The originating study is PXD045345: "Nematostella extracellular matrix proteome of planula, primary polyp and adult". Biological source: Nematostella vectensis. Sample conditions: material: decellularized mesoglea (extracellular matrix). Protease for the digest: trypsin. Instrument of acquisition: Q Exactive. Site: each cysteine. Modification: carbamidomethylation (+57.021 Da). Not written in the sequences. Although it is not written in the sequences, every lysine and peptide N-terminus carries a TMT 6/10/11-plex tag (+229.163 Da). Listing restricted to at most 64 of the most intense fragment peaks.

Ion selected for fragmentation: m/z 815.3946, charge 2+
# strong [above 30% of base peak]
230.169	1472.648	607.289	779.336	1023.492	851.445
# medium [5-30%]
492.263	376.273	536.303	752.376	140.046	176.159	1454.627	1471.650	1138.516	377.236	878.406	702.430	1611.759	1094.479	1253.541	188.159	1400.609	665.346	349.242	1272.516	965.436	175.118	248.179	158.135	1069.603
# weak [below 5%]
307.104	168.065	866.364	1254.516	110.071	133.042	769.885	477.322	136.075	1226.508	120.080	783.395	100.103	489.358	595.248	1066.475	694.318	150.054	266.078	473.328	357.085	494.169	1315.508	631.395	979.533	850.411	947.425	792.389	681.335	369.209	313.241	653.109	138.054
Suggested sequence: FDDGDVSECK
How sure: 99%
Other possibilities: none close
Elemental formula: C63[13C]8H110N14[15N]2O25S
Calculated monoisotopic mass: 1628.7758 Da
Precursor mass error: -0.7 ppm
Cleavages seen: 8 of 9
Stretches of unproven order: G4-D5
Fragment annotation:
imm. F	120.080
imm. C(cam)	133.042
tag ion	230.169
a1	349.242
y1	376.273
b1	377.236
b2	492.263
y2	536.303
b3	607.289
y3	665.346
y4	752.376
b5	779.336
a6	850.411
y5	851.445
b6	878.406
b7-H2O	947.425
b7	965.436
y7	1023.492
b8	1094.479
y8	1138.516
a9	1226.508
y9	1253.541
b9	1254.516